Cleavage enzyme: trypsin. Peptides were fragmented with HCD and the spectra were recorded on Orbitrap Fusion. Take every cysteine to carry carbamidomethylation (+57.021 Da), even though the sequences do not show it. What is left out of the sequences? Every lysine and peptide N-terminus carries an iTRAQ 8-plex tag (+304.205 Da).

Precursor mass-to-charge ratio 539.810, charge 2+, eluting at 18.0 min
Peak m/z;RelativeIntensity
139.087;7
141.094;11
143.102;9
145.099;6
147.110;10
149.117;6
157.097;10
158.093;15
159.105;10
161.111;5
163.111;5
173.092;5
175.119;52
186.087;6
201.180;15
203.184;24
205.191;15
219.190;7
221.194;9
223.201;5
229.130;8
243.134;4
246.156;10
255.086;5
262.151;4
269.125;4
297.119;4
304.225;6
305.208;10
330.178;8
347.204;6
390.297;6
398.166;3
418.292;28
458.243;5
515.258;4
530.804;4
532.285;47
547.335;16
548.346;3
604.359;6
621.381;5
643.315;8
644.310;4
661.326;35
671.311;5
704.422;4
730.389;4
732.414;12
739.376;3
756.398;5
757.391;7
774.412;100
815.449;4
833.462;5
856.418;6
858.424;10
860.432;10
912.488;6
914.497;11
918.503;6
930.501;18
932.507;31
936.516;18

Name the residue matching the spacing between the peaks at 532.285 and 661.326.
A residue mass of 129.043, that of glutamate (E), matches the observed gap of 129.041.

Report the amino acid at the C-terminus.
The residue is arginine (R).

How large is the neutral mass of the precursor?
The value is 1077.605 Da, the product of (m/z − 1.00728) and 2.

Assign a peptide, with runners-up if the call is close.
LEGQTAR
Certainty: 99%

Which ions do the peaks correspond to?
158.093 y1-NH3; 175.119 y1; 229.130 y2-NH3; 246.156 y2; 330.178 y3-NH3; 347.204 y3; 390.297 a1; 418.292 b1; 458.243 y4-NH3; 515.258 y5-NH3; 530.804 p-H2O++; 532.285 y5; 547.335 b2; 604.359 b3; 643.315 y6-H2O; 644.310 y6-NH3; 661.326 y6; 704.422 a4; 732.414 b4; 815.449 b5-H2O; 833.462 b5

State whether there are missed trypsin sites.
None present.

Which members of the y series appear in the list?
y1, y2, y3, y5 and y6.

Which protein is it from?
Titin (A0A8D0P1X1), residues 1419 to 1425 (not unique: other genes encoding it, 31).